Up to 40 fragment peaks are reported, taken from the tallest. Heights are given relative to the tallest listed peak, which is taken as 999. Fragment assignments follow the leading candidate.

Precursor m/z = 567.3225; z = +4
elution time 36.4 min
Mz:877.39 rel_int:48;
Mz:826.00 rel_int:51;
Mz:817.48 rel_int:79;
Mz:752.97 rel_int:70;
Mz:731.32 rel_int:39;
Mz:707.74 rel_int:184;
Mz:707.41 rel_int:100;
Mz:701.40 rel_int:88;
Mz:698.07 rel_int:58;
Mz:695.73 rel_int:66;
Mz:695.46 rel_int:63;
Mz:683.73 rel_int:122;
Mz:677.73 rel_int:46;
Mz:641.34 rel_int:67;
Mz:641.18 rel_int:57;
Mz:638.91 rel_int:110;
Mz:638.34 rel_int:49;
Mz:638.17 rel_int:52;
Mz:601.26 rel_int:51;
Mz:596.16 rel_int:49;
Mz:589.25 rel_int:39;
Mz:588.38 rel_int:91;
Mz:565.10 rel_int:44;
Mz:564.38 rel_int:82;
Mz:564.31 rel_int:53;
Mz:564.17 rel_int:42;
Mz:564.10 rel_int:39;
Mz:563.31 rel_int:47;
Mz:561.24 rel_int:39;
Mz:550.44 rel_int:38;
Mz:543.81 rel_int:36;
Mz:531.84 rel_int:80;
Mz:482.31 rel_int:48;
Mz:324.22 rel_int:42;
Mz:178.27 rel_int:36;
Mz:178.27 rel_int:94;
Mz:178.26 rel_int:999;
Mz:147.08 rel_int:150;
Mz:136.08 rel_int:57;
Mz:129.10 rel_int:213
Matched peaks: 147.08: y2; 482.31: b9 2+; 531.84: b10 2+; 588.38: b11 2+; 638.91: b12 2+; 683.73: b19 3+; 695.46: b13 2+; 707.41: b20 3+; 707.74: b20 3+ iso1; 752.97: b14 2+; 817.48: b15 2+; 877.39: y9
Ranked matches:
1. KLSKAVHKAVLTIDEKGTEAAG (90%)
Elemental formula: C99H172N28O32
Calculated monoisotopic mass: 2265.2692 Da
Matched intensity: 31%
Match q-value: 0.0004
Protein's organism: Homo sapiens
Precursor neutral mass: 2265.261 Da

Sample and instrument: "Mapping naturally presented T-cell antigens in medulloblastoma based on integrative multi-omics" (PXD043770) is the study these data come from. Organism of origin: Homo sapiens. Sample conditions: material: brain tumor tissue; clinical group: medulloblastoma; extract: HLA class II immunoprecipitation (Tü39 and L243). Enzyme: none (no digestion step). Note that the data were acquired on Orbitrap Fusion Lumos with HCD fragmentation.